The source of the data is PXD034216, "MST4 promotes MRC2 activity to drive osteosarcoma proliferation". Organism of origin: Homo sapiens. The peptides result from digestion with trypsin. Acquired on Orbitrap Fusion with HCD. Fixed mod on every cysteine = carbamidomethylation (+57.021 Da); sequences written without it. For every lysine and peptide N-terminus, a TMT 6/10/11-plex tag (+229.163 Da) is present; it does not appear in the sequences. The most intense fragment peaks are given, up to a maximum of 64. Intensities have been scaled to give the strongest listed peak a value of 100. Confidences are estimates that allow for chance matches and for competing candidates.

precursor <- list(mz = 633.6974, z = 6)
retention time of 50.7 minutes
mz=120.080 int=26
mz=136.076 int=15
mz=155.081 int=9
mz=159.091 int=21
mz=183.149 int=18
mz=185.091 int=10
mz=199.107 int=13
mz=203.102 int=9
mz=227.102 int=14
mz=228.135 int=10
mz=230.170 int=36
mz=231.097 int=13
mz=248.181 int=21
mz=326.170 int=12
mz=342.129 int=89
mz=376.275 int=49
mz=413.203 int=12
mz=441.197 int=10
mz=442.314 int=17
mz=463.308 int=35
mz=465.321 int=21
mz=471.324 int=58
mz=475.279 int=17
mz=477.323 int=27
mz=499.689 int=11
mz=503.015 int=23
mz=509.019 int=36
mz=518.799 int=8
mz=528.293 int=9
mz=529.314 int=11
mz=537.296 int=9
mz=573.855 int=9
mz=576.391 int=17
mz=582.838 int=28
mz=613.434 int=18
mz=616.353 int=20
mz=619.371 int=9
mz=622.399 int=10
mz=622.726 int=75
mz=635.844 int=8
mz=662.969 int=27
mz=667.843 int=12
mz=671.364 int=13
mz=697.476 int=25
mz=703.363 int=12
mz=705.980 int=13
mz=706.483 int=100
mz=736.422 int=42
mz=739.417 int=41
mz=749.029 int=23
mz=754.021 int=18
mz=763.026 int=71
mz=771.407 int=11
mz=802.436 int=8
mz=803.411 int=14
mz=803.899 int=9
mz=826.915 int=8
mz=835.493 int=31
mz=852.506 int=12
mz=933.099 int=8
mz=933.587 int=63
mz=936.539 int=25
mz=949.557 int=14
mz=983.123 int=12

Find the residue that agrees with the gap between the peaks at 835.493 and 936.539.
The difference is 101.046, which corresponds to threonine (T), residue mass 101.048.

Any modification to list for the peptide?
Yes, the following: oxidation on M20.

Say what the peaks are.
internal PE-CO = 199.11, internal PE = 227.10, internal VQ = 228.14, whole tag = 230.17, internal PED = 342.13, y(1) = 376.28, internal PEDV = 441.20, b(6)(3+) = 442.31, y(2) = 463.31, b(7)(3+) = 471.32, b(8)(3+) = 509.02, y(7)-H2O(2+) = 528.29, y(3) = 576.39, b(5)(2+) = 613.43, b(11)(3+) = 622.73, y(10)-CH4SO(2+) = 635.84, b(6)(2+) = 662.97, y(10)(2+) = 667.84, y(11)-CH4SO(2+) = 671.36, b(7)-H2O(2+) = 697.48, y(11)(2+) = 703.36, b(7)(2+) = 706.48, y(4) = 736.42, b(8)-H2O(2+) = 754.02, b(8)(2+) = 763.03, y(5) = 835.49, b(11)(2+) = 933.59, y(6) = 936.54, b(12)(2+) = 983.12

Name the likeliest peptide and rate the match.
KKPALVSIPEDVVQAEAGGM[Oxidation]HTVCLSK 0.99

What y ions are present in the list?
y1, y2, y3, y4, y5, y6, y10 and y11.

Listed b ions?
b5, b6, b7, b8, b11 and b12.

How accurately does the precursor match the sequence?
The mass error is +0.1 ppm, as the calculated m/z is 633.6973.